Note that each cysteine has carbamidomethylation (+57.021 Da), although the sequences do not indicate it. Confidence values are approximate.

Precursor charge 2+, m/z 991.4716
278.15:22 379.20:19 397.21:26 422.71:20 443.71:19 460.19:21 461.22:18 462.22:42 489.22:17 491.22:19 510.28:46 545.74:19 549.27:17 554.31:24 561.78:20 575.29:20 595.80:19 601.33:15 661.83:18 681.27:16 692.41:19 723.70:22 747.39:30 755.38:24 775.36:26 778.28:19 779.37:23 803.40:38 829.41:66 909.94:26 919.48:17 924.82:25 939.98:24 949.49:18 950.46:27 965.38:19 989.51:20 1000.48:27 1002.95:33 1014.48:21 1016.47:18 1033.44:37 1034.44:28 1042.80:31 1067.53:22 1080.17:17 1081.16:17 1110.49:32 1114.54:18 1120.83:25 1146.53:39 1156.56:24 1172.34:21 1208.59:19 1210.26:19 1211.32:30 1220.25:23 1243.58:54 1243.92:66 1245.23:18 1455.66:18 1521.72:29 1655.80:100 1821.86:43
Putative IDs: {"YYPGELLLEECWGQPK": "90%"}
Modifications: only the fixed ones
Chemical formula: C92H132N20O27S
Calculated mass: 1980.9292 Da
Precursor error: -0.3 ppm
Share of listed intensity explained: 14%
Organism: Mus musculus
Order taken from the database: P3-L7, C11-K16
Peak labels: 1655.80 y(14), 1146.53 y(9), 1033.44 y(8), 909.94 y(15)^2, 775.36 y(6), 949.49 b(8)

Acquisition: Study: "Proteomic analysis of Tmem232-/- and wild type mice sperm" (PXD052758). The analysed material came from Mus musculus. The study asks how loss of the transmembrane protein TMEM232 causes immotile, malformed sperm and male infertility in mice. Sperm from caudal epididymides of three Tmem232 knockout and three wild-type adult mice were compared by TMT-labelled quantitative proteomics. Recorded for this sample: material: sperm from caudal epididymis; time: 8 weeks old; multiplexed genotypes: Tmem232 knockout and wild type. Digest: trypsin. Instrument = timsTOF Pro. Multiply charged fragments may be listed at their singly charged m/z, since the data were charge-deconvoluted.